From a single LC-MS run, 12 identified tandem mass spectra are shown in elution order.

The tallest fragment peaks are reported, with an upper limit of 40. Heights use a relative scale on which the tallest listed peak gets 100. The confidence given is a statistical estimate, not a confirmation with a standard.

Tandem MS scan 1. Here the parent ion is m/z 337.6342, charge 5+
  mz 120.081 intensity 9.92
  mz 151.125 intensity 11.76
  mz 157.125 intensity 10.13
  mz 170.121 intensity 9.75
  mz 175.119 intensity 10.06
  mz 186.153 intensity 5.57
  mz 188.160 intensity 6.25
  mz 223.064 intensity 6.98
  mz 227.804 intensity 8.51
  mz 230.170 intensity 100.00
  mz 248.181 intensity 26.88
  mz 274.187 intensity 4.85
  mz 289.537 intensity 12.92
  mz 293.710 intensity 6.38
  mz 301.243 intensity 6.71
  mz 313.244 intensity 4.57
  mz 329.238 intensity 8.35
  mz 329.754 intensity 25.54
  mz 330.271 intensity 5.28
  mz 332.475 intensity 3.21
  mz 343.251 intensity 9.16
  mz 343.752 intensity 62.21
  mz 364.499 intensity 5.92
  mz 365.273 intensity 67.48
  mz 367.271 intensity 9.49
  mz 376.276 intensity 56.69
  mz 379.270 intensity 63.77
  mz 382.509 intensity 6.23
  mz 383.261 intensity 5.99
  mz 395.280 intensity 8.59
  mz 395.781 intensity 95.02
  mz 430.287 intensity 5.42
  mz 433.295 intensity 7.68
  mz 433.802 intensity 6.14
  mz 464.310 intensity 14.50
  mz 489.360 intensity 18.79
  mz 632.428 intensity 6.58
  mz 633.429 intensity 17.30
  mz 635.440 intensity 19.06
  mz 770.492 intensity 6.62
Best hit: [TMT6plex]-VK[TMT6plex]AHGK[TMT6plex]K[TMT6plex] - secure
What each peak is:
* 230.170 = tag ion
* 301.243 = a1
* 329.238 = b1
* 343.752 = b2^2
* 367.271 = y2^2
* 376.276 = y1
* 379.270 = b3^2
* 395.781 = y3^2
* 464.310 = y4^2

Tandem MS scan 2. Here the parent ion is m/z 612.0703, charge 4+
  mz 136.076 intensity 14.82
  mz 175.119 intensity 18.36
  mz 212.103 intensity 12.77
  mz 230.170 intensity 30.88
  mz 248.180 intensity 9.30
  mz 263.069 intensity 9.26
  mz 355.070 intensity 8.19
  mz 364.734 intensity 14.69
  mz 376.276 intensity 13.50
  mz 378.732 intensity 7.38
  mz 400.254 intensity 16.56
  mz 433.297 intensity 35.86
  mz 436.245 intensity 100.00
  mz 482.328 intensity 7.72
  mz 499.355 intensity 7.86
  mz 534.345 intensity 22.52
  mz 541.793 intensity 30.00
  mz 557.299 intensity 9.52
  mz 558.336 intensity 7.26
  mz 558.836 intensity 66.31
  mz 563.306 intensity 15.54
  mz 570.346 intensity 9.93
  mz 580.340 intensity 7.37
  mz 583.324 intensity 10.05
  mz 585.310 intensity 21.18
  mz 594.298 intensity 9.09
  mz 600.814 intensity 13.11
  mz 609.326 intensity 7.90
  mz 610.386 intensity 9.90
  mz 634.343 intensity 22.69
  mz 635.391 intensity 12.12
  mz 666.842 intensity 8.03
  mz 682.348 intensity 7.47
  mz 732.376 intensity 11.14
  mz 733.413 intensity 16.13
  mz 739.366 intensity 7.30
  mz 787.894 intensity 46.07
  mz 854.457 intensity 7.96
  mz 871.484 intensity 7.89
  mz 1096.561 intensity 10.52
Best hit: [TMT6plex]-RLQEDPNYSPQRFPNAQR - secure
What each peak is:
* 136.076 = immonium Y
* 175.119 = y1
* 212.103 = internal PN
* 230.170 = tag ion
* 378.732 = b4^2
* 436.245 = b5^2
* 482.328 = b2-NH3
* 499.355 = b2
* 541.793 = b7^2
* 557.299 = y9^2
* 585.310 = y5
* 600.814 = y10^2
* 610.386 = b3-NH3
* 666.842 = b9^2
* 682.348 = y11^2
* 732.376 = y6
* 739.366 = y12^2
* 787.894 = y13^2
* 854.457 = b5-NH3
* 871.484 = b5
* 1096.561 = y9-NH3
Further peaks fit a co-eluting peptide: [TMT6plex]-SM[Oxidation]VAVM[Oxidation]DSDTTGK[TMT6plex], charge 3, m/z 611.31; its peaks: y1 376.276, y2 433.297, y3 534.345, b3 563.306, b4 634.343, y4 635.391, b5 733.413

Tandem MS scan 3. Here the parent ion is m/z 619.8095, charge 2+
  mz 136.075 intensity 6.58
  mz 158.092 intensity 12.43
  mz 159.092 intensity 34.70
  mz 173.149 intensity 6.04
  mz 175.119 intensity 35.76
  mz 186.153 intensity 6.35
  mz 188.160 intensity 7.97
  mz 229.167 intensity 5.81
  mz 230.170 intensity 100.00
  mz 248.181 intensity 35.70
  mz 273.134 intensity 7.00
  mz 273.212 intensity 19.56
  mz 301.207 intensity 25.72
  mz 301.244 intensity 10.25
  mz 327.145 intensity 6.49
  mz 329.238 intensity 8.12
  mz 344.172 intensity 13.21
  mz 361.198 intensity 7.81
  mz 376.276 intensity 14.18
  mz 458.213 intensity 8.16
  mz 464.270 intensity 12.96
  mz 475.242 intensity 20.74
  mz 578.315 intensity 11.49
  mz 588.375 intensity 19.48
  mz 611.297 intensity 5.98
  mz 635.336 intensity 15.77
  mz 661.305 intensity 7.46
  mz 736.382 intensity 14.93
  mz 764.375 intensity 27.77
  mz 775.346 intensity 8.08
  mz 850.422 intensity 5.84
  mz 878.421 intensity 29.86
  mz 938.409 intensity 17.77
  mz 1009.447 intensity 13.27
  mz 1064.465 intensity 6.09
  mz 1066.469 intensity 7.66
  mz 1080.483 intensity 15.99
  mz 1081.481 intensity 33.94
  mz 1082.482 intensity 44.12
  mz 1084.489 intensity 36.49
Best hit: [TMT6plex]-AYNGENWR - secure
What each peak is:
* 136.075 = immonium Y
* 158.092 = y1-NH3
* 159.092 = immonium W
* 175.119 = y1
* 230.170 = tag ion
* 273.212 = a1
* 301.207 = b1
* 344.172 = y2-NH3
* 361.198 = y2
* 458.213 = y3-NH3
* 464.270 = b2
* 475.242 = y3
* 578.315 = b3
* 611.297 = precursor-NH3^2
* 635.336 = b4
* 661.305 = y5
* 736.382 = a5
* 764.375 = b5
* 775.346 = y6
* 850.422 = a6
* 878.421 = b6
* 938.409 = y7

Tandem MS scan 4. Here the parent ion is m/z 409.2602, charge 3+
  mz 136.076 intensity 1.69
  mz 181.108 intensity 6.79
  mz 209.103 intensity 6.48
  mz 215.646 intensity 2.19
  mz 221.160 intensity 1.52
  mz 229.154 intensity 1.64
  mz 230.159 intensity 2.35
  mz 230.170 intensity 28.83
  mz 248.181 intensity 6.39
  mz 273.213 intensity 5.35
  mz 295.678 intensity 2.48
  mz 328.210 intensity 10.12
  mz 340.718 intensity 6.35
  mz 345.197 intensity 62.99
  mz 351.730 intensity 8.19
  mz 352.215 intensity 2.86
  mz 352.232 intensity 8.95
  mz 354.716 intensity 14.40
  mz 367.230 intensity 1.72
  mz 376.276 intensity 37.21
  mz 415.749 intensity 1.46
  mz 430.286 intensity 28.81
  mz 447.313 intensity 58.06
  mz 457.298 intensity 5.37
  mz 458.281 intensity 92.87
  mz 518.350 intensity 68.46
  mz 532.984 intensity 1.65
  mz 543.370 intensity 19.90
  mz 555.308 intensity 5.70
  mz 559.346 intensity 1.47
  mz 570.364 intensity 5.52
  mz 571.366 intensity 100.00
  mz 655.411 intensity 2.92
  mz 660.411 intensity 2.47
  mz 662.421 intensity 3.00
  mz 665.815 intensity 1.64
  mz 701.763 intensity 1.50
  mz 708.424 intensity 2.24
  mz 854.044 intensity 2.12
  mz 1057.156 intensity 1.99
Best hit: [TMT6plex]-DILHAAK[TMT6plex] - secure
What each peak is:
* 181.108 = internal HA-CO
* 209.103 = internal HA
* 215.646 = y2-NH3^2
* 230.170 = tag ion
* 328.210 = y4^2
* 345.197 = b1
* 354.716 = b4^2
* 376.276 = y1
* 430.286 = a2
* 447.313 = y2
* 458.281 = b2
* 518.350 = y3
* 543.370 = a3
* 571.366 = b3
* 655.411 = y4
* 708.424 = b4

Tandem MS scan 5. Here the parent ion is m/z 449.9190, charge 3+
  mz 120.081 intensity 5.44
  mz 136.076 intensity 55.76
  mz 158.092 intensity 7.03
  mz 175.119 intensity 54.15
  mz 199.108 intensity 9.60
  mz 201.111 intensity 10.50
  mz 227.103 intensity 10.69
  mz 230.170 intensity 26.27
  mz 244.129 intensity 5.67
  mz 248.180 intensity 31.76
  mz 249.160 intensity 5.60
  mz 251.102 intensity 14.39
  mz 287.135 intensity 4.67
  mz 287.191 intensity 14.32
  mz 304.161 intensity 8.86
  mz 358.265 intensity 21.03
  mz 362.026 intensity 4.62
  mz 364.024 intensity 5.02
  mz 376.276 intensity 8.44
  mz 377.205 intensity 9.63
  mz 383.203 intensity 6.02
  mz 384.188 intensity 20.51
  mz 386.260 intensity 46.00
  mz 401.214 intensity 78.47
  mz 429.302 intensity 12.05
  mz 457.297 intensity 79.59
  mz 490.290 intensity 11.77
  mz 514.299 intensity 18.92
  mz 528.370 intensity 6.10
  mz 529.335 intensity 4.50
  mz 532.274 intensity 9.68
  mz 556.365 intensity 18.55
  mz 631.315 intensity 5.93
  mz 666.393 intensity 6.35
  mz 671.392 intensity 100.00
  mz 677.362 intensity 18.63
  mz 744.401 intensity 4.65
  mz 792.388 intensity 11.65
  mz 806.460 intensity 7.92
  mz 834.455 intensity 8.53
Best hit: [TMT6plex]-GVAVDYLPER - secure
What each peak is:
* 136.076 = immonium Y
* 158.092 = y1-NH3
* 175.119 = y1
* 199.108 = internal PE-CO
* 201.111 = y3^2
* 227.103 = internal PE
* 230.170 = tag ion
* 287.135 = y2-NH3
* 287.191 = b1
* 304.161 = y2
* 358.265 = a2
* 383.203 = y3-H2O
* 384.188 = y3-NH3
* 386.260 = b2
* 401.214 = y3
* 429.302 = a3
* 457.297 = b3
* 514.299 = y4
* 528.370 = a4
* 556.365 = b4
* 671.392 = b5
* 677.362 = y5
* 792.388 = y6
* 806.460 = a6
* 834.455 = b6

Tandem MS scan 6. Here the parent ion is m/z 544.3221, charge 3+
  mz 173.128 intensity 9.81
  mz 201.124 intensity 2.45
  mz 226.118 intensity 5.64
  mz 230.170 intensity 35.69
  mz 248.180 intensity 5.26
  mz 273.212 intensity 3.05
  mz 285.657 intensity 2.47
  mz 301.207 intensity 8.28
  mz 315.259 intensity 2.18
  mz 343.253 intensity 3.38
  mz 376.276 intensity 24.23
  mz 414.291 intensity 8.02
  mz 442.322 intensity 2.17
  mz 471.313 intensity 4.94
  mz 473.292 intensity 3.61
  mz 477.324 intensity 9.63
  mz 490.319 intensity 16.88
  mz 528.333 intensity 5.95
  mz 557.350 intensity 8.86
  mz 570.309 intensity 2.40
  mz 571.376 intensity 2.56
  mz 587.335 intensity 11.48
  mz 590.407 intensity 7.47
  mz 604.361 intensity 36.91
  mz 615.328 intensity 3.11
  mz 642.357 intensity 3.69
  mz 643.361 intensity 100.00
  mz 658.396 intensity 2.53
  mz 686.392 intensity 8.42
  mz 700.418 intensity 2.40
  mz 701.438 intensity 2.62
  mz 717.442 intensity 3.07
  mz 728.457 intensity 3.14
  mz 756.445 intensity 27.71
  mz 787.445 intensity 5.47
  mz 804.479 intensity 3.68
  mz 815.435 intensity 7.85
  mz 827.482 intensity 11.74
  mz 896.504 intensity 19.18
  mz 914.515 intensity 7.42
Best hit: [TMT6plex]-ALGGDLASINNK[TMT6plex] - secure
What each peak is:
* 173.128 = internal SI-CO
* 201.124 = internal SI
* 230.170 = tag ion
* 273.212 = a1
* 301.207 = b1
* 376.276 = y1
* 414.291 = b2
* 471.313 = b3
* 473.292 = y2-NH3
* 490.319 = y2
* 528.333 = b4
* 587.335 = y3-NH3
* 604.361 = y3
* 643.361 = b5
* 700.418 = y4-NH3
* 717.442 = y4
* 756.445 = b6
* 787.445 = y5-NH3
* 804.479 = y5
* 827.482 = b7
* 896.504 = b8-H2O
* 914.515 = b8

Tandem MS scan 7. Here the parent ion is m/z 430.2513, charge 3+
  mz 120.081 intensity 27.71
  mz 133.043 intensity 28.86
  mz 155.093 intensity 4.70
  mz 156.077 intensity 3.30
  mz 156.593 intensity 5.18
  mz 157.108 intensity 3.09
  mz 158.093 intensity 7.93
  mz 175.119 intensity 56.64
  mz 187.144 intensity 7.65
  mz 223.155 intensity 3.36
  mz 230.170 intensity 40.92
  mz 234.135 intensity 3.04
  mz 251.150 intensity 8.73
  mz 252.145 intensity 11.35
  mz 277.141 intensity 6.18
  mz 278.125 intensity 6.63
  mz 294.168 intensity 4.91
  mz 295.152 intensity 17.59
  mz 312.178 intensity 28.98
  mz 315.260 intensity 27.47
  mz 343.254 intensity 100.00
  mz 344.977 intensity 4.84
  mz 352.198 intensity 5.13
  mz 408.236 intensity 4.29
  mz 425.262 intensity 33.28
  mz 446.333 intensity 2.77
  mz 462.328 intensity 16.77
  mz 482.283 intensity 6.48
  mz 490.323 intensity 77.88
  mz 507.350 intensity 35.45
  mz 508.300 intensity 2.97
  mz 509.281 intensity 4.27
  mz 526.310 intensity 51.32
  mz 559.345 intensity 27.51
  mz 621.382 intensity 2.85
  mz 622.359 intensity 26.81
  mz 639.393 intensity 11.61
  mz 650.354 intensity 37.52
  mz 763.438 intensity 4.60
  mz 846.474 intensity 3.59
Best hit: [TMT6plex]-LFC[Carbamidomethyl]LTLHR - secure
What each peak is:
* 120.081 = immonium F
* 133.043 = immonium C(cam)
* 156.593 = y2^2
* 157.108 = y1-H2O
* 158.093 = y1-NH3
* 175.119 = y1
* 223.155 = internal LH-CO
* 230.170 = tag ion
* 251.150 = internal LH
* 294.168 = y2-H2O
* 295.152 = y2-NH3
* 312.178 = y2
* 315.260 = a1
* 343.254 = b1
* 352.198 = internal TLH
* 408.236 = y3-NH3
* 425.262 = y3
* 462.328 = a2
* 490.323 = b2
* 508.300 = y4-H2O
* 509.281 = y4-NH3
* 526.310 = y4
* 621.382 = y5-H2O
* 622.359 = a3
* 639.393 = y5
* 650.354 = b3
* 763.438 = b4
* 846.474 = b5-H2O

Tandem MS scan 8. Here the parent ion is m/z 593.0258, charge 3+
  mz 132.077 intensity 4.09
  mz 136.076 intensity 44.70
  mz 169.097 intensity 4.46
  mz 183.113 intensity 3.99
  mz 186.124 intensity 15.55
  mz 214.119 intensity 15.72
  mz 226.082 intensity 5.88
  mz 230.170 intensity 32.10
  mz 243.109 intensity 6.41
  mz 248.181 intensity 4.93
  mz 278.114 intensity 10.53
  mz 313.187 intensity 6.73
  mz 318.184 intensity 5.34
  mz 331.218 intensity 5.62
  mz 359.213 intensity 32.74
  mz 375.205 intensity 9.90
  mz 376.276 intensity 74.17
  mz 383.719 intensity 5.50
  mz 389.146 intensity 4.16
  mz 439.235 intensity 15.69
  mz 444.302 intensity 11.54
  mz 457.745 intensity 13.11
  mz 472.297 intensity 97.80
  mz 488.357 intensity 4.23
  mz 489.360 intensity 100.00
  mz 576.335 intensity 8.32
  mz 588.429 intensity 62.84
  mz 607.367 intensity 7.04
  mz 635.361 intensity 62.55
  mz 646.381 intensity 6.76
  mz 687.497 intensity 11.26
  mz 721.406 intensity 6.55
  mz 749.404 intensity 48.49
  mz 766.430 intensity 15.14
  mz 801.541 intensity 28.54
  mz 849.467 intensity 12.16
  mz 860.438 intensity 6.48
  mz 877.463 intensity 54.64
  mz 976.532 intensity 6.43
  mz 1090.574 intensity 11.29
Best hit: [TMT6plex]-EIYNQVNVVLK[TMT6plex] - secure
What each peak is:
* 136.076 = immonium Y
* 186.124 = internal VN-CO
* 214.119 = internal VN
* 230.170 = tag ion
* 243.109 = internal NQ
* 278.114 = internal YN
* 313.187 = internal VNV
* 331.218 = a1
* 359.213 = b1
* 376.276 = y1
* 444.302 = a2
* 472.297 = b2
* 489.360 = y2
* 588.429 = y3
* 607.367 = a3
* 635.361 = b3
* 687.497 = y4
* 721.406 = a4
* 749.404 = b4
* 801.541 = y5
* 849.467 = a5
* 860.438 = b5-NH3
* 877.463 = b5
* 976.532 = b6
* 1090.574 = b7

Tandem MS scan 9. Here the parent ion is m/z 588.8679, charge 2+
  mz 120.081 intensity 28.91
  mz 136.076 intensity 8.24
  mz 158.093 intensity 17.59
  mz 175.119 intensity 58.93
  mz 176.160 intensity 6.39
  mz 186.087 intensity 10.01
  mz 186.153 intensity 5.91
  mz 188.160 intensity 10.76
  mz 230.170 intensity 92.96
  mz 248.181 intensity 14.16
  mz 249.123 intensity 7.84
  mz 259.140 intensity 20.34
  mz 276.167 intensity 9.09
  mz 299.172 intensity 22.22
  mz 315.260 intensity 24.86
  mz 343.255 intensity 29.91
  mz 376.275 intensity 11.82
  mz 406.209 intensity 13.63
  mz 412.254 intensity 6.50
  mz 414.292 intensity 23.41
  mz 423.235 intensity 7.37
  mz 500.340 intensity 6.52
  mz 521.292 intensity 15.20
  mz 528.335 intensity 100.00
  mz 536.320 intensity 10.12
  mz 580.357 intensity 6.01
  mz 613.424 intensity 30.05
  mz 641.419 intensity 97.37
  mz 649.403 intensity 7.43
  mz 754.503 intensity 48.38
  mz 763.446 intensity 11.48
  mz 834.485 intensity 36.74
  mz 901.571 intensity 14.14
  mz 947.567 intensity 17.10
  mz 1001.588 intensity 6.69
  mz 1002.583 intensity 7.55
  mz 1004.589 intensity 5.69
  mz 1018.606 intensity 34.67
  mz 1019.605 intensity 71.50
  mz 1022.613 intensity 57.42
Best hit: [TMT6plex]-LANILFTR - secure
What each peak is:
* 120.081 = immonium F
* 158.093 = y1-NH3
* 175.119 = y1
* 186.087 = internal AN
* 230.170 = tag ion
* 249.123 = internal FT
* 259.140 = y2-NH3
* 276.167 = y2
* 299.172 = internal ANI
* 315.260 = a1
* 343.255 = b1
* 406.209 = y3-NH3
* 412.254 = internal ANIL
* 414.292 = b2
* 423.235 = y3
* 500.340 = a3
* 528.335 = b3
* 536.320 = y4
* 580.357 = precursor-NH3^2
* 613.424 = a4
* 641.419 = b4
* 649.403 = y5
* 754.503 = b5
* 763.446 = y6
* 834.485 = y7
* 901.571 = b6

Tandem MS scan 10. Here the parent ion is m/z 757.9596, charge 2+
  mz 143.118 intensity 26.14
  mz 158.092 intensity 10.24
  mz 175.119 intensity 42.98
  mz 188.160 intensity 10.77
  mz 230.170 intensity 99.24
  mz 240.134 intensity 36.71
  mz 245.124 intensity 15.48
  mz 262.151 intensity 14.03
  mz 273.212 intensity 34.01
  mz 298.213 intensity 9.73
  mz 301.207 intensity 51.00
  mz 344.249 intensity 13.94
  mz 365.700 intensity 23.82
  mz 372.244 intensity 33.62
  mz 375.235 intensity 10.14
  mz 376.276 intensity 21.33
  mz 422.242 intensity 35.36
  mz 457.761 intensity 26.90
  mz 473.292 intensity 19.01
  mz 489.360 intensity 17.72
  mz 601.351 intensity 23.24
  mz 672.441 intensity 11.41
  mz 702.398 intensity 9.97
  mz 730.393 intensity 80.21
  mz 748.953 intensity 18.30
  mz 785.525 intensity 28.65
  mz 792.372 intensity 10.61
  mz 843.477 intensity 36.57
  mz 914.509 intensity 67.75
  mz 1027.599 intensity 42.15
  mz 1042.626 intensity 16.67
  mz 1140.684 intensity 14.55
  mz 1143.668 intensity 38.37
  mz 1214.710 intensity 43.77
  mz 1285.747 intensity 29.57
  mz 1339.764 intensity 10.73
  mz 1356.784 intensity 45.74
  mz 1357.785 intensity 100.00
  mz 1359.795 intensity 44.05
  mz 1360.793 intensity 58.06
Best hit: [TMT6plex]-AATQELALLISR - secure
What each peak is:
* 158.092 = y1-NH3
* 175.119 = y1
* 230.170 = tag ion
* 245.124 = y2-NH3
* 262.151 = y2
* 273.212 = a1
* 298.213 = internal LAL
* 301.207 = b1
* 344.249 = a2
* 372.244 = b2
* 375.235 = y3
* 473.292 = b3
* 601.351 = b4
* 672.441 = y6
* 702.398 = a5
* 730.393 = b5
* 748.953 = precursor-H2O^2
* 785.525 = y7
* 843.477 = b6
* 914.509 = b7
* 1027.599 = b8
* 1042.626 = y9
* 1140.684 = b9
* 1143.668 = y10
* 1214.710 = y11

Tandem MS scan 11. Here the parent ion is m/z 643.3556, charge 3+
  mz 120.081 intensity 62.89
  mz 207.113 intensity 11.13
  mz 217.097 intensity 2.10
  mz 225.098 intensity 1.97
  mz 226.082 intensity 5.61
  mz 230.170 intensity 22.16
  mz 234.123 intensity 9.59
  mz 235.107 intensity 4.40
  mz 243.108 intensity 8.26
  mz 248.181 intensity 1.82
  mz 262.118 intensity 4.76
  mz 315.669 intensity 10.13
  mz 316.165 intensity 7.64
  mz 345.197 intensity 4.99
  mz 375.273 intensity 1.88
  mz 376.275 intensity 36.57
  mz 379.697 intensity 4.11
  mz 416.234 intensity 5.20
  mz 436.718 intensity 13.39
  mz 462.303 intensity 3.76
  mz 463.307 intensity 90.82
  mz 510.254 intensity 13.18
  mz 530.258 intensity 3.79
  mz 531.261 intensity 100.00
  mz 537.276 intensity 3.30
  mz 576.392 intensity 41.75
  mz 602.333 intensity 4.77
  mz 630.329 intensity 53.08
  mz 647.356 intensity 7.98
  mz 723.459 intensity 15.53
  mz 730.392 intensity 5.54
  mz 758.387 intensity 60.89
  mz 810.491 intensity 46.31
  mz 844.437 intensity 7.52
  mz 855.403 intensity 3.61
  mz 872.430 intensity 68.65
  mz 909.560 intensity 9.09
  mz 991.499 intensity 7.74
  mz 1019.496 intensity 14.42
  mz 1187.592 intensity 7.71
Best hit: [TMT6plex]-DADVQNFVSFISK[TMT6plex] - secure
What each peak is:
* 120.081 = immonium F
* 207.113 = internal SF-CO
* 217.097 = internal SF-H2O
* 230.170 = tag ion
* 234.123 = internal NF-CO
* 235.107 = internal SF
* 243.108 = internal QN
* 262.118 = internal NF
* 345.197 = b1
* 376.275 = y1
* 416.234 = b2
* 463.307 = y2
* 531.261 = b3
* 576.392 = y3
* 602.333 = a4
* 630.329 = b4
* 723.459 = y4
* 730.392 = a5
* 758.387 = b5
* 810.491 = y5
* 844.437 = a6
* 855.403 = b6-NH3
* 872.430 = b6
* 909.560 = y6
* 991.499 = a7
* 1019.496 = b7
* 1187.592 = b9-H2O

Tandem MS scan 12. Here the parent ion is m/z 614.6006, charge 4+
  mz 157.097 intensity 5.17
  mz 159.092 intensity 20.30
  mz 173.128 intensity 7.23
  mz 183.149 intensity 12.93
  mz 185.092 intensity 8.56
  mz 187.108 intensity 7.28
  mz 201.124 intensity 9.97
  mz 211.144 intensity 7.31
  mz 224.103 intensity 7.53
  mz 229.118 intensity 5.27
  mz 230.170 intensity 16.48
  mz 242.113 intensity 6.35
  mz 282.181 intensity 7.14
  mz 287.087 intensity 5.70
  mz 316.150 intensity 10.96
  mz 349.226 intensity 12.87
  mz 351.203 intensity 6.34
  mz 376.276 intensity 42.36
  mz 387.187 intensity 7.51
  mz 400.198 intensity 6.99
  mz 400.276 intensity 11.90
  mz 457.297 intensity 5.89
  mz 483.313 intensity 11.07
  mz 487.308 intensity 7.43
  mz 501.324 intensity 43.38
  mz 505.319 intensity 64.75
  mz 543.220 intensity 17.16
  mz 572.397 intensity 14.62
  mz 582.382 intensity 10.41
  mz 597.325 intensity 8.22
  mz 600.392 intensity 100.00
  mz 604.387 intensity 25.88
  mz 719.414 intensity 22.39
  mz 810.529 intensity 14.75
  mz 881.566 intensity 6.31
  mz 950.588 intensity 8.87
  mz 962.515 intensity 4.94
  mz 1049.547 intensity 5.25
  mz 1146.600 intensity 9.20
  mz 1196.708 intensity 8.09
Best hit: [TMT6plex]-GLTVPIASIDIPSGWDVEK[TMT6plex] - secure
What each peak is:
* 157.097 = internal PS-CO
* 159.092 = immonium W
* 173.128 = internal TV-CO
* 183.149 = internal PI-CO
* 185.092 = internal PS
* 201.124 = internal TV
* 211.144 = internal PI
* 224.103 = internal PSG-H2O
* 229.118 = internal ID
* 230.170 = tag ion
* 242.113 = internal PSG
* 282.181 = internal PIA
* 316.150 = internal SID
* 351.203 = y4-H2O^2
* 376.276 = y1
* 387.187 = internal ASID
* 400.276 = b2
* 483.313 = b3-H2O
* 487.308 = y2-H2O
* 501.324 = b3
* 505.319 = y2
* 543.220 = internal PSGWD
* 572.397 = a4
* 582.382 = b4-H2O
* 597.325 = internal PIASID
* 600.392 = b4
* 604.387 = y3
* 719.414 = y4
* 810.529 = b6
* 881.566 = b7
* 950.588 = b8-H2O
* 962.515 = y6
* 1049.547 = y7
* 1146.600 = y8
* 1196.708 = b10

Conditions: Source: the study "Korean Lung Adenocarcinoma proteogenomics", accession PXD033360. This one is from Homo sapiens. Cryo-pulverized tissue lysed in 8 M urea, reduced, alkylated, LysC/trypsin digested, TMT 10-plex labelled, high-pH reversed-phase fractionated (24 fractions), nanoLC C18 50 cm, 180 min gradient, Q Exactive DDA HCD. Conditions of this sample: material: lung tissue; clinical group: never-smoker lung adenocarcinoma without EGFR or ALK alteration; extract: tryptic peptides, high-pH reversed-phase fraction, global proteome; fraction: 7. Protease: trypsin. Spectra from Q Exactive, fragmentation method HCD.